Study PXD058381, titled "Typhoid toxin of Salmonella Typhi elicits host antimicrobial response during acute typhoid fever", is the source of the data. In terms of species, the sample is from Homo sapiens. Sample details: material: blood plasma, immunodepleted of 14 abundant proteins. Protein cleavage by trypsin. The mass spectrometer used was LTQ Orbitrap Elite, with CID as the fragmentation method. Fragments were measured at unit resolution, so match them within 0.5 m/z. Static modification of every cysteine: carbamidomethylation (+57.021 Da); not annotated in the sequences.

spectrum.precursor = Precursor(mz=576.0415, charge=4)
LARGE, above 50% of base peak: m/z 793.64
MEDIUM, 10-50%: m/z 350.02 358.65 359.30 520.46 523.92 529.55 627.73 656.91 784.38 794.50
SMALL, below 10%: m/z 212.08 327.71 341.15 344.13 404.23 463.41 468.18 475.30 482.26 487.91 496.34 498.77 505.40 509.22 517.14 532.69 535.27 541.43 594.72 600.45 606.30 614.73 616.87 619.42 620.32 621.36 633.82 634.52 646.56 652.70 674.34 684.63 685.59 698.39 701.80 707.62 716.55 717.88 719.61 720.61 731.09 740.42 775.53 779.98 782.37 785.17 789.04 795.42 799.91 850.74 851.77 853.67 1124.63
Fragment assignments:
404.23 y4
505.40 y5
619.42 y6
716.55 y7
358.65 y7^2
616.87 y12^2
685.59 y13^2
793.64 b13^2
529.55 b13^3
784.38 b13-H2O^2
656.91 b10^2 or y18^3
Match: FWKDNLQHKDSSVPNTGTAR
How sure: 0.90
Molecular formula: C100H153N31O32 | Mass error: +3.1 ppm | Cleavages seen: 6 of 19 | From protein: Complement C5 (C5, P01031) | Residues: 1227-1246 | Organism: Homo sapiens